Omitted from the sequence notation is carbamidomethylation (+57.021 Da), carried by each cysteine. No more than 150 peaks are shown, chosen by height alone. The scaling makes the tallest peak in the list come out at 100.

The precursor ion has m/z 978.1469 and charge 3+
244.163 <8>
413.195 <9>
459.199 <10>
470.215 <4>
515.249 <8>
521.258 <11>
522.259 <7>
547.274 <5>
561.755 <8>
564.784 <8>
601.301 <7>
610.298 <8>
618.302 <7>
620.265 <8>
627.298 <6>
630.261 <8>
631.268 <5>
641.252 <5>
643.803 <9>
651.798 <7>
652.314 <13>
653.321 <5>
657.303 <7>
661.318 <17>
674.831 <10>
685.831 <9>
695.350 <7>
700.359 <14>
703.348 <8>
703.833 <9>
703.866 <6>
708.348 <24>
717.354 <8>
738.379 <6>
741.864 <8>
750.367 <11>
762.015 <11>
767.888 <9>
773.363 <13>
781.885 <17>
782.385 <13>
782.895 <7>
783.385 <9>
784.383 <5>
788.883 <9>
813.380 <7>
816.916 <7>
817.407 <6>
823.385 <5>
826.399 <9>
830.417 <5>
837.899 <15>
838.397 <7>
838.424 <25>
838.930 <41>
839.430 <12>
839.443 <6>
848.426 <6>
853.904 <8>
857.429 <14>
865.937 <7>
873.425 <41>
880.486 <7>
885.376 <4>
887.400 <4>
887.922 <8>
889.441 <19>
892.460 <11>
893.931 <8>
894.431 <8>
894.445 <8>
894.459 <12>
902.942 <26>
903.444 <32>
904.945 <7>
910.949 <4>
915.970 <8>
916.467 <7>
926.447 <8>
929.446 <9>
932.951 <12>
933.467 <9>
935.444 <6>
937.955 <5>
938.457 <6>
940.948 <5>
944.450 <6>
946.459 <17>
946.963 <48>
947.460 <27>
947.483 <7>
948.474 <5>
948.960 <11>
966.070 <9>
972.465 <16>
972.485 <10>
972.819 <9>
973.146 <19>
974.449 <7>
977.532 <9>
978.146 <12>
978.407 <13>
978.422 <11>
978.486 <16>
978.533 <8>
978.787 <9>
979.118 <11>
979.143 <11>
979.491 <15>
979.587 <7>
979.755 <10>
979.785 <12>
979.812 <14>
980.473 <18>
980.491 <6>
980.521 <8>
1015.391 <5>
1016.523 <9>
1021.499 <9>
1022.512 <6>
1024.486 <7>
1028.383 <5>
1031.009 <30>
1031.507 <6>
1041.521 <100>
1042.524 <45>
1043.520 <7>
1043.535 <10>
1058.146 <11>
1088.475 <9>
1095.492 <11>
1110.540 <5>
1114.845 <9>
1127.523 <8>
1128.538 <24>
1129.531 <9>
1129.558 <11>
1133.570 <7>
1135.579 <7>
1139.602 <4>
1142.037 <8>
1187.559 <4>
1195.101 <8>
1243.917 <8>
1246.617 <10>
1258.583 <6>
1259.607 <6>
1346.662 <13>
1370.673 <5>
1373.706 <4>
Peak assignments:
m/z 1041.52: y(11)+
m/z 946.96: y(19)-NH3++
m/z 1042.52: y(11)+ 13C
m/z 838.93: b(15)++ 13C
m/z 873.43: y(9)+
m/z 903.44: b(16)++ 13C
m/z 947.46: y(19)-NH3++ 13C
m/z 902.94: b(16)++
m/z 838.42: b(15)++
m/z 1128.54: y(12)+
m/z 708.35: b(13)-H2O++
m/z 946.46: b(17)++
m/z 781.89: b(14)++
m/z 978.49: precursor+++ 13C
m/z 972.47: precursor-NH3+++
m/z 857.43: y(17)++
m/z 782.39: b(14)++ 13C
m/z 652.31: b(12)-NH3++
m/z 773.36: b(14)-NH3++
m/z 839.43: b(15)++ 13C2
m/z 978.15: precursor+++
m/z 750.37: y(15)++
m/z 521.26: y(11)++
m/z 1043.54: y(11)+ 13C2
m/z 685.83: y(14)++
m/z 1129.53: y(12)+ 13C
m/z 1021.50: b(19)-H2O++
m/z 564.78: y(12)++
m/z 610.30: b(11)++
m/z 894.45: b(16)-NH3++
m/z 244.16: y(2)+
m/z 926.45: y(10)-H2O+
m/z 894.43: b(16)-H2O++ 13C
m/z 717.35: b(13)++
m/z 741.86: y(15)-NH3++
m/z 893.93: b(16)-H2O++
m/z 601.30: b(11)-H2O++
m/z 1043.52: y(11)+ 13C2
m/z 1024.49: y(11)-NH3+
m/z 618.30: y(6)+
m/z 848.43: y(17)-H2O++
m/z 944.45: y(10)+
m/z 938.46: b(17)-NH3++ 13C
m/z 1110.54: y(12)-H2O+
m/z 937.96: b(17)-NH3++
m/z 1370.67: y(14)+
m/z 547.27: y(5)+
Top candidate: MQVHIQNDGPVTIELESPAPGTATSDPK
Chance of being right: 90%
Mods: none
Cleavages seen: 11 of 27
Taxon: Homo sapiens
Observed mass: 2931.419 Da
Peptide ends: one end was not made by the enzyme
Residues whose order the peaks leave open: M1-V11, T12-I13, P20-T22, T24-D26, P27-K28

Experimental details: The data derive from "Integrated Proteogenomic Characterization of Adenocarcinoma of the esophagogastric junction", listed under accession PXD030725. The sample is from Homo sapiens. Conditions of this sample: material: esophagogastric junction tissue. Digestion of the proteins employed trypsin. Acquisition instrument: autoflex.